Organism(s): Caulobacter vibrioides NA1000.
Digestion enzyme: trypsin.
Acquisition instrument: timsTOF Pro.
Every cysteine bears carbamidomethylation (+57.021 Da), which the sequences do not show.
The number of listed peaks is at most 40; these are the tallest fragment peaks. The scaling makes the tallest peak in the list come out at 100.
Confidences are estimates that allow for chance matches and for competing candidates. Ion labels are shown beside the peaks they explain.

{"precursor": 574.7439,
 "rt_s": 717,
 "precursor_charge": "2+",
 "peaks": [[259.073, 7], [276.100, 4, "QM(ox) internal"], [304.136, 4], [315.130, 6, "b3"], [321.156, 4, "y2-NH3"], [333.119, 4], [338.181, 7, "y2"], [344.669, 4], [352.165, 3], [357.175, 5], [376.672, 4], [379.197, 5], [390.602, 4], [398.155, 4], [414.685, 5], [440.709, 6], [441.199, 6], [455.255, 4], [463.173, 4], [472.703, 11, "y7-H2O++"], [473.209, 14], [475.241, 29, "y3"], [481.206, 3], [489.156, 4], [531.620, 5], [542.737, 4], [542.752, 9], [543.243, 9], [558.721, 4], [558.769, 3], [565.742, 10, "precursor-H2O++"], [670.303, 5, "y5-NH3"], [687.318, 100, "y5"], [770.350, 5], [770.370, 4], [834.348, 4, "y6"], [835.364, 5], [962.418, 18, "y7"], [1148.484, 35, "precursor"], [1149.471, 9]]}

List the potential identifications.
ADQM(ox)PDHYR
Posterior probability: 99%
Lower-ranked matches: n/a

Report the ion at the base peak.
The ion at m/z 687.318 is y5, corresponding to the last 5 residues (PDHYR), charge 1+.